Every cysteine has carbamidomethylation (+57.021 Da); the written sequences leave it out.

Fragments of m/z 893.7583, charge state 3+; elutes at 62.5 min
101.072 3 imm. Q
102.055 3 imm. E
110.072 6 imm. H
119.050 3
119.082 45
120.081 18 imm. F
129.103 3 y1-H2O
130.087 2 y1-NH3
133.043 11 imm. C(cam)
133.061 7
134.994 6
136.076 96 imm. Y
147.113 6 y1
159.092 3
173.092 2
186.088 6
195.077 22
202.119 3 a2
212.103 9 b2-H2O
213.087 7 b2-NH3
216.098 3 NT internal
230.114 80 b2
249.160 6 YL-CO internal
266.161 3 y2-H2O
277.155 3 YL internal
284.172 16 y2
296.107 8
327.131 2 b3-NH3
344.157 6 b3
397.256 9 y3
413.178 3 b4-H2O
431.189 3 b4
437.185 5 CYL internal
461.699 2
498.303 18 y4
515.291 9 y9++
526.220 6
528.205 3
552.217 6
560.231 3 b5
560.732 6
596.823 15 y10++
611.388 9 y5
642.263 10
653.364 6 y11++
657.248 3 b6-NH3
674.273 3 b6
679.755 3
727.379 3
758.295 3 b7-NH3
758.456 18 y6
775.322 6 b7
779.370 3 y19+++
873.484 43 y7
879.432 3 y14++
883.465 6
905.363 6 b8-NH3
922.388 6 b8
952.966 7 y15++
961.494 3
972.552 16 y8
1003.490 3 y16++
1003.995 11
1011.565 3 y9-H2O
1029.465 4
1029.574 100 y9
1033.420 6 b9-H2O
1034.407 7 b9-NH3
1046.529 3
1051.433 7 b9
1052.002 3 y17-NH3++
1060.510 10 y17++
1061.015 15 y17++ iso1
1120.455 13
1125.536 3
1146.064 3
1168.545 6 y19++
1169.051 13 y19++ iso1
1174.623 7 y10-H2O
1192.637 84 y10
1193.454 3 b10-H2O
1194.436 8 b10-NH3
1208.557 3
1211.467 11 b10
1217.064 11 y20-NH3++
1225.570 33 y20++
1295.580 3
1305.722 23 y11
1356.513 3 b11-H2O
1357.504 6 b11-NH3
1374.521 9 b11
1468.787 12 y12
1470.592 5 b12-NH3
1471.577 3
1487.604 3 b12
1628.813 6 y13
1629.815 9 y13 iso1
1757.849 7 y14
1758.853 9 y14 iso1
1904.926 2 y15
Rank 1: TQNSENTFECYLYGVDFLTLHK
Probability correct: 0.99
Mods: only the fixed ones
Chemical formula: C120H175N29O39S
Precursor error: +7.8 ppm
Explained intensity: 82%
Protein: Zinc finger protein 266 (ZNF266, Q14584)
Protein positions: 99-120
Taxon: Homo sapiens
Precursor neutral mass: 2678.253 Da

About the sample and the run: The sample was taken from Homo sapiens. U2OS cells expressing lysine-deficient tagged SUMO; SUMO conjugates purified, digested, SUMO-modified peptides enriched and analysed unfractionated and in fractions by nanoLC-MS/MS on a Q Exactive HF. Cleavage enzyme: trypsin. Method used for fragmentation: HCD.